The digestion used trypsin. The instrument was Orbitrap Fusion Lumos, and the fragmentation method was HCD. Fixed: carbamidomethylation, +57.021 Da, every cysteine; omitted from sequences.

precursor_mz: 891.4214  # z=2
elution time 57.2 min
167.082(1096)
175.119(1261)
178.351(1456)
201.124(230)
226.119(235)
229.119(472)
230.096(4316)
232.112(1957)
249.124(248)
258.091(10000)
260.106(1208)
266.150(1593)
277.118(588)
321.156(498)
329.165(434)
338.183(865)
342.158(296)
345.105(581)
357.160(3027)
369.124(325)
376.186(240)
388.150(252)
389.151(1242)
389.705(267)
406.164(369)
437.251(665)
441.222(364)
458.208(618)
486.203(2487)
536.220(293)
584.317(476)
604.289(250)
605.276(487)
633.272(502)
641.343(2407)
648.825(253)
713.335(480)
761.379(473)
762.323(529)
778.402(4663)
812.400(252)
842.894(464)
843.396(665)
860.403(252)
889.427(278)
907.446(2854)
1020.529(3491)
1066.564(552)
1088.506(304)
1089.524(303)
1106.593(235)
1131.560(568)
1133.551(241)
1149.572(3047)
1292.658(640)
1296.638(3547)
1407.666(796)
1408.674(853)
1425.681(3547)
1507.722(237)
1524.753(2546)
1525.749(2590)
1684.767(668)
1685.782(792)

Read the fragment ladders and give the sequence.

The precursor is at m/z 891.4214, its charge is 2+, and its neutral mass is 1780.828 Da.

y-ion ladder, read starting at the C-terminus, from H2O plus a proton (19.018):
y1 175.119: +156.101 = R
y2 338.183: +163.064 = Y
y3 437.251: +99.068 = V
y4 584.317: +147.066 = F
y5 641.343: +57.026 = G
y6 778.402: +137.059 = H
y7 907.446: +129.044 = E
y8 1020.529: +113.083 = L/I
y9 1149.572: +129.043 = E
y10 1296.638: +147.066 = F
y11 1425.681: +129.043 = E
y12 1524.753: +99.072 = V
Between the last y ion and the whole peptide (MH+): 257.08 = a gap that could be C(+57.02) + P, or E + Q

From a start of one proton (1.007), the b ions read from the N-terminal end:
b2 258.091: +257.084 = a gap that could be C(+57.02) + P, or E + Q
b3 357.160: +99.069 = V
b4 486.203: +129.043 = E
b5 633.272: +147.069 = F

Together the steps give <257.084>VEFELEHGFVYR, with each open stretch written as its mass. Read L as L or I.

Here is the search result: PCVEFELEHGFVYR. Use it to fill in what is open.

PC[+57.0215] weighs 257.083, for the gap of 257.084.
The whole peptide comes to 1780.824 Da, against 1780.828 measured.

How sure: 99%
Matched peaks: {"175.119": "y1", "201.124": "internal-VE-28", "229.119": "internal-VE", "230.096": "a2", "232.112": "internal-CV-28", "249.124": "internal-EF-28", "258.091": "b2", "260.106": "internal-CV", "277.118": "internal-EF", "321.156": "y2-17", "329.165": "a3", "338.183": "y2", "342.158": "internal-HGF", "357.160": "b3", "376.186": "internal-VEF", "388.150": "internal-EFE-18", "389.151": "internal-CVE", "406.164": "internal-EFE", "437.251": "y3", "441.222": "internal-HGFV", "458.208": "a4", "486.203": "b4", "536.220": "internal-CVEF", "584.317": "y4", "605.276": "a5", "633.272": "b5", "641.343": "y5", "648.825": "y10^2+", "761.379": "y6-17", "778.402": "y6", "842.894": "y13^2+", "843.396": "y13^2+ M+1", "889.427": "y7-18", "907.446": "y7", "1020.529": "y8", "1131.560": "y9-18", "1149.572": "y9", "1296.638": "y10", "1407.666": "y11-18", "1408.674": "y11-18 M+1", "1425.681": "y11", "1507.722": "y12-17", "1524.753": "y12", "1525.749": "y12 M+1"}